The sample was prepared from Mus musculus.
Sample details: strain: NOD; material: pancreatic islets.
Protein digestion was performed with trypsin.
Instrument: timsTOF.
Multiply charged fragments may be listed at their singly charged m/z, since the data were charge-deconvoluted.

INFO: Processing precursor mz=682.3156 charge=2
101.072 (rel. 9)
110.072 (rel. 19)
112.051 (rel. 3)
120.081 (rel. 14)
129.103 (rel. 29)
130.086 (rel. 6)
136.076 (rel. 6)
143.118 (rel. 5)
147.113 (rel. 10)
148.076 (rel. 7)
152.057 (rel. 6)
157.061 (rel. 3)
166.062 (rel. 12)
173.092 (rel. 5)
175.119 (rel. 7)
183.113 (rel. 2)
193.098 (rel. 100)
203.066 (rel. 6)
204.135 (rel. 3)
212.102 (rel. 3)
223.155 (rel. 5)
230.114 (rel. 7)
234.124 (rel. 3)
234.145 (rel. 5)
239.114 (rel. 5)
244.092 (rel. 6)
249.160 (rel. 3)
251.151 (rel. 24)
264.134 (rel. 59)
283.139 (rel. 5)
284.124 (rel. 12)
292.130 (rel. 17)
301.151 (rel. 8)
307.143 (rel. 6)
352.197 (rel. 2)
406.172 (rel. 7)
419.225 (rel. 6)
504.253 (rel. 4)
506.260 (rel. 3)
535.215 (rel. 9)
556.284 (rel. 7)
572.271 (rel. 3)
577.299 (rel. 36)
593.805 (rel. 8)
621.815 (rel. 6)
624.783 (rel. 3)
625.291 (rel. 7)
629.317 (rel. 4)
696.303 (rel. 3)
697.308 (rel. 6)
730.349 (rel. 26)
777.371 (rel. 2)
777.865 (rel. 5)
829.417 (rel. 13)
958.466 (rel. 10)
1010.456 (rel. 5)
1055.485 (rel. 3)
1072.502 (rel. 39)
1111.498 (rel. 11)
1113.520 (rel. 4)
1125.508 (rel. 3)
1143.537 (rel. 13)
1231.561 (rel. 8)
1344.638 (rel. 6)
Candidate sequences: {"(cam)-YANEVSSHGGASK": "70%", "anything else": "30%"}
Precursor neutral mass: 1362.617 Da
Identified fragments:
193.098: a1
264.134: a2
1072.502: y11
129.103: y1-H2O
730.349: y8
110.072: immonium H
292.130: b2
829.417: y9
1143.537: y12
147.113: y1
958.466: y10
535.215: b4
556.284: y6
406.172: b3
130.086: y1-NH3
419.225: y5
136.076: immonium Y
244.092: internal-NE
234.145: y2
572.271: y12++
1055.485: y11-NH3